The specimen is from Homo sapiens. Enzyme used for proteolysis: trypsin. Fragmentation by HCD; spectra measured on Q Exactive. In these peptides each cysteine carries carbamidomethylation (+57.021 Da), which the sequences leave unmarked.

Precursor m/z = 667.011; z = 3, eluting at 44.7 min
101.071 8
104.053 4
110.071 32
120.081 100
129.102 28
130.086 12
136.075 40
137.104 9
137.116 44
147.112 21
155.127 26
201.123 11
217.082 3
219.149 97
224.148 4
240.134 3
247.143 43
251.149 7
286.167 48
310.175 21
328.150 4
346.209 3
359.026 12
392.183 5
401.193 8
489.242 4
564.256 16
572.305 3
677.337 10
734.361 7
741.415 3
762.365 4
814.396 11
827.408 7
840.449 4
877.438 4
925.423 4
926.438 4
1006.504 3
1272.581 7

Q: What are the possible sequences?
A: FVVTGSK[Label:13C(6)15N(2)]DETIHIYDMK[Label:13C(6)15N(2)] - 99%

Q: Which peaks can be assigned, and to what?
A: 120.081 F immonium; 219.149 a2; 286.167 y2; 137.116 y1-H2O; 247.143 b2; 136.075 Y immonium; 110.071 H immonium; 155.127 y1; 564.256 y4; 201.123 internal VT; 814.396 y6; 677.337 y5; 401.193 y3; 251.149 internal IH; 827.408 y14++; 392.183 internal IYD; 104.053 M immonium; 224.148 internal SK[Label:13C(6)15N(2)]; 346.209 b3

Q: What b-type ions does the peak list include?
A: b2 and b3.